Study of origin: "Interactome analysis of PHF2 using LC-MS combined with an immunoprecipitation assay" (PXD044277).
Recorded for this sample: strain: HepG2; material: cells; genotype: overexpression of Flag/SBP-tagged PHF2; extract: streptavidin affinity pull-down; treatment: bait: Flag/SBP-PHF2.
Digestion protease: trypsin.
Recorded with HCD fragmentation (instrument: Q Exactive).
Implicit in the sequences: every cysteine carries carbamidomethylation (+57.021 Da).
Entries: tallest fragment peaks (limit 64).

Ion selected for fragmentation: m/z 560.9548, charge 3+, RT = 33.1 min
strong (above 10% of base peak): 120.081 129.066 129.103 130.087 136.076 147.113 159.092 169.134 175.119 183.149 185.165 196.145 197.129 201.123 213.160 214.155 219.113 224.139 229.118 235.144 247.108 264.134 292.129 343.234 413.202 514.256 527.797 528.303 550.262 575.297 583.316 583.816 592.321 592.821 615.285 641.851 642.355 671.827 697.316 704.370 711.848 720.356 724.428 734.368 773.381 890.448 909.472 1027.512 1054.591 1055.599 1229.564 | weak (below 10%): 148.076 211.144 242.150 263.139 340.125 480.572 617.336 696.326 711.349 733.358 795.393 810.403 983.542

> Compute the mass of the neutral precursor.
1679.843 Da, i.e. (m/z − 1.00728) × 3.

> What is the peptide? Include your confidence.
QIPISDHWSQNLSR
Estimated confidence: 99%

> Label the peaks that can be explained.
{"y12²⁺": 720.356, "a2": 214.155, "y6": 704.370, "y10²⁺": 615.285, "y7": 890.448, "y8²⁺": 514.256, "y8": 1027.512, "y11²⁺": 671.827, "int. PISDH": 550.262, "y12-NH3²⁺": 711.848, "y1": 175.119, "immonium W": 159.092, "b2-H2O": 224.139, "y10": 1229.564, "int. PISD": 413.202, "y12³⁺": 480.572, "int. SDH": 340.125, "b2": 242.150, "y5": 617.336, "y12-H2O²⁺": 711.349}